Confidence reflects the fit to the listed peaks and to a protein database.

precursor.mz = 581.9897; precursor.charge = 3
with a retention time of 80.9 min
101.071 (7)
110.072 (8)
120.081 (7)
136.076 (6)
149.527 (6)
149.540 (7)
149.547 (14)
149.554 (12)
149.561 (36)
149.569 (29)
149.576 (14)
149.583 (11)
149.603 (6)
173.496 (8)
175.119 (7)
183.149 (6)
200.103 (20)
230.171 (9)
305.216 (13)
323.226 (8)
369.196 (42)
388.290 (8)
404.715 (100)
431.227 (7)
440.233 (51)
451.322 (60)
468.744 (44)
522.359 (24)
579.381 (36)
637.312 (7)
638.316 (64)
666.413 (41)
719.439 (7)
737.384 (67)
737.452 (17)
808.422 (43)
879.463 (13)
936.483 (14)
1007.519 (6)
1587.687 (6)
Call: GRRGNSGPPGATGQK[TMTpro] [70%]
Measured neutral mass: 1742.947 Da
Assigned peaks:
101.071,immonium Q
305.216,cleaved tag
431.227,b9-H2O^2
440.233,b9^2
451.322,y1
468.744,b10^2
579.381,y2
638.316,b14-H2O^2
719.439,y4-H2O
737.452,y4
879.463,b9
936.483,b10
1007.519,b11

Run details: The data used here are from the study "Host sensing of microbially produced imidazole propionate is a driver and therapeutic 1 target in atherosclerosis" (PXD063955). This sample is of Mus musculus origin. Peptides were generated by digestion with trypsin. The mass spectrometer used was Orbitrap Fusion, with HCD as the fragmentation method.